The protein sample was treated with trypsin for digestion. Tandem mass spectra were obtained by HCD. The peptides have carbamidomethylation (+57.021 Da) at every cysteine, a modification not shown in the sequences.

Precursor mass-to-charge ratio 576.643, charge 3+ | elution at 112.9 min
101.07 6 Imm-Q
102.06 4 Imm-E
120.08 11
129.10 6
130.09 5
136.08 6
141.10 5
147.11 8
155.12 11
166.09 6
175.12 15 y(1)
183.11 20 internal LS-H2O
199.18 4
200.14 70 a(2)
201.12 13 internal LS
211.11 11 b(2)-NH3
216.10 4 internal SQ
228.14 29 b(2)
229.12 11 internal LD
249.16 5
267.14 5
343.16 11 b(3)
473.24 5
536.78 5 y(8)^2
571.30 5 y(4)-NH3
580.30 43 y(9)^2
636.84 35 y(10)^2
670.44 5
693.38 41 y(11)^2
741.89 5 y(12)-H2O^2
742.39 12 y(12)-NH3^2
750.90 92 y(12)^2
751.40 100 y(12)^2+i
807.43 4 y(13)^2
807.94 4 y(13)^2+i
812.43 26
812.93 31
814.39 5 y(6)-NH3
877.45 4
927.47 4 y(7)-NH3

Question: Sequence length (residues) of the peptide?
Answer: The peptide has 14 residues.

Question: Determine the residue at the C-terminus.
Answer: Arginine (R)

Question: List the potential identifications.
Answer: NLDLLSQLNERQER
Assignment confidence: almost certain, 99%
Also possible: -